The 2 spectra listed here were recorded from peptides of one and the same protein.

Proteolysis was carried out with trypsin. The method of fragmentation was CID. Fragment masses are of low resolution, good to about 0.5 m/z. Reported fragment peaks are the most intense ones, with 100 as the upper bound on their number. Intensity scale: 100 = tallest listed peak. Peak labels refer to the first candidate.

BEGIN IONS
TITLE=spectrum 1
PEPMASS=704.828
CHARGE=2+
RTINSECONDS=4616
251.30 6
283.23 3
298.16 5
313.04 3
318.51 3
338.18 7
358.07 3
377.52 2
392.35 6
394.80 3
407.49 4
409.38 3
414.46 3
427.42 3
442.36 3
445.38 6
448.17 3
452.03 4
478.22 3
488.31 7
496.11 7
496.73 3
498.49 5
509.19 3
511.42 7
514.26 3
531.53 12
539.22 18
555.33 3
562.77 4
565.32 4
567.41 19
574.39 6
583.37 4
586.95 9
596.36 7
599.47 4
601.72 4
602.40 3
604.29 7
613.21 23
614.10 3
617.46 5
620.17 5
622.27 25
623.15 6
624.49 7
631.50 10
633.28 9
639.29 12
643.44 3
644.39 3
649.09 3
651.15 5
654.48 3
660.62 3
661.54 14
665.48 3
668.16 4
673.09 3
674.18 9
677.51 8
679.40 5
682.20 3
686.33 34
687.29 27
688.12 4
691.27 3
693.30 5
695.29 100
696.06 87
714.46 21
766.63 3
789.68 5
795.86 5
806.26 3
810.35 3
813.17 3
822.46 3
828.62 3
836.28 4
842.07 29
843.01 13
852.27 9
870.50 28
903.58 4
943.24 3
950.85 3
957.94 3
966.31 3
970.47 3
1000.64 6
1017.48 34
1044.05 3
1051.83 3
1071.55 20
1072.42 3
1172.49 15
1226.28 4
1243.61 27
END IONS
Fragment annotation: {"338.18": "y3", "567.41": "y5", "714.46": "y6", "870.50": "y8", "1017.48": "y9", "392.35": "b3", "539.22": "b4", "596.36": "b5", "695.29": "b6", "1071.55": "b9", "1172.49": "b10", "1243.61": "b11", "852.27": "y8-H2O", "677.51": "b6-H2O", "1072.42": "b9 isotope"}
Putative peptide: DYLFGVM(+15.99)TQTAF (almost certain)

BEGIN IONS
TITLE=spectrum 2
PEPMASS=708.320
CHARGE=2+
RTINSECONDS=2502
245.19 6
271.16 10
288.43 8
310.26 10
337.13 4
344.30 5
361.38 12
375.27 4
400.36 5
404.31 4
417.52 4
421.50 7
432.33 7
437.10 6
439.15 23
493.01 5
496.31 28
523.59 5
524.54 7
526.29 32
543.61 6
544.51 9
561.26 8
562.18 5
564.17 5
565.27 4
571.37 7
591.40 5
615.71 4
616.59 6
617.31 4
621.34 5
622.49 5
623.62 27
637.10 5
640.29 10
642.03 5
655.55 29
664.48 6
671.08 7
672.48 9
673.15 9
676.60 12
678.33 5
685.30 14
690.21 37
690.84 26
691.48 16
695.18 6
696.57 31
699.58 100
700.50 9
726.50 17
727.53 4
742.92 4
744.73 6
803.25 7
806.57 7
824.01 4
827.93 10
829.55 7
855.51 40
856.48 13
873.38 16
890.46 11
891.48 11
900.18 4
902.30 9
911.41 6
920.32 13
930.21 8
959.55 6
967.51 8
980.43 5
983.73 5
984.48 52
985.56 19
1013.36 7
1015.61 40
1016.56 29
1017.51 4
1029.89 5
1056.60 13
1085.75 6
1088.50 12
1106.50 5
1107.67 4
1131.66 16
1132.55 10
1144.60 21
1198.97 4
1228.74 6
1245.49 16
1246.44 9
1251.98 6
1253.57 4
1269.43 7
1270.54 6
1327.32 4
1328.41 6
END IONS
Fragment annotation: {"310.26": "y2", "439.15": "y3", "526.29": "y4", "655.55": "y5", "726.50": "y6", "855.51": "y7", "984.48": "y8", "1131.66": "y9", "1245.49": "y10", "623.62": "y10²⁺", "432.33": "b4", "561.26": "b5", "690.21": "b6", "890.46": "b8", "1106.50": "b10", "967.51": "y8-NH3", "672.48": "b6-H2O", "873.38": "b8-NH3", "959.55": "b9-H2O", "1088.50": "b10-H2O", "404.31": "a4", "699.58": "precursor-H2O²⁺", "727.53": "y6 isotope", "856.48": "y7 isotope", "985.56": "y8 isotope", "1107.67": "b10 isotope", "1132.55": "y9 isotope", "1246.44": "y10 isotope"}
Putative peptide: VANFEEAESEYK (almost certain)

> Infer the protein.
Fibro-slime domain-containing protein/pilin isopeptide linkage domain-containing protein (SAMN02745229_01975, A0A1M5Z3J3, Butyrivibrio fibrisolvens).

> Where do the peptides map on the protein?
VANFEEAESEYK (262-273), DYLFGVMTQTAF (502-513).

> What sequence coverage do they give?
24 of 883 residues; coverage 3%.